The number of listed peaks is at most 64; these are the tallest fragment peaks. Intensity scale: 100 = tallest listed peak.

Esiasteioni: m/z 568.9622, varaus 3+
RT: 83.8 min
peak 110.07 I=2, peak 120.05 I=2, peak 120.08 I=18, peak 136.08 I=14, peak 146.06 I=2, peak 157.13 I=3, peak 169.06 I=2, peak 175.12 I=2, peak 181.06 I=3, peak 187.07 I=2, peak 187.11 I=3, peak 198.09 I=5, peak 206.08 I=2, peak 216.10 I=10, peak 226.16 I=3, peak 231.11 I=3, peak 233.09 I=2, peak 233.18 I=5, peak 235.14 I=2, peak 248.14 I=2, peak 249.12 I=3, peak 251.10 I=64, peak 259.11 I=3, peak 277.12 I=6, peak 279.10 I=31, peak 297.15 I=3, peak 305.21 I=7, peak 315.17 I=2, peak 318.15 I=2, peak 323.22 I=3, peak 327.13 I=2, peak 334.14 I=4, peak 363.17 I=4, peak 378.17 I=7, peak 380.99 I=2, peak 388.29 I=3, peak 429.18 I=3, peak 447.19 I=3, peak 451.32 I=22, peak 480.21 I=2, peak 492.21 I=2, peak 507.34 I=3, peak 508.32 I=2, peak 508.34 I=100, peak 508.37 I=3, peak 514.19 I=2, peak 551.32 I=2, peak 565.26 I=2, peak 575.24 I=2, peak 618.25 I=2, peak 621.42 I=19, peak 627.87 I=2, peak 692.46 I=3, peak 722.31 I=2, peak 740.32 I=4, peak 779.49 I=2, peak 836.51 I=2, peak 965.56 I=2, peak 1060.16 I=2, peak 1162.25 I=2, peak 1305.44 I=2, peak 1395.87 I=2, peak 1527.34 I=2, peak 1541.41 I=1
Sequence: DYVSQFEGSALGK(tmtpro) - firm
Monoisotopic mass: 1703.8691 Da
Cleavages seen: 9 of 12
Protein: Apolipoprotein A-I (APOA1, P02647)
Location: 52-64
Measured neutral mass: 1703.865 Da
Stretches of unproven order: D1-Y2, S4-F6
Peak labels: 508.34 = y2+, 251.10 = a2+, 279.10 = b2+, 451.32 = y1+, 621.42 = y3+, 120.08 = imm. F, 136.08 = imm. Y, 216.10 = internal SQ, 305.21 = tag ion, 378.17 = b3+, 277.12 = internal FE, 198.09 = internal SQ-H2O, 334.14 = internal FEG, 740.32 = b6+, 363.17 = internal SQF, 447.19 = b4-H2O+, 692.46 = y4+, 249.12 = internal FE-CO, 297.15 = internal VSQ-H2O, 187.11 = internal VS, 226.16 = y1++, 259.11 = internal FE-H2O, 779.49 = y5+, 965.56 = y7+, 492.21 = internal SQFE, 315.17 = internal VSQ, 722.31 = b6-H2O+, 836.51 = y6+, 575.24 = b5-H2O+, 169.06 = internal EG-H2O, 187.07 = internal EG

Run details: Species: Homo sapiens. Digestion was done with trypsin. Recorded with HCD fragmentation (instrument: Orbitrap Exploris 480).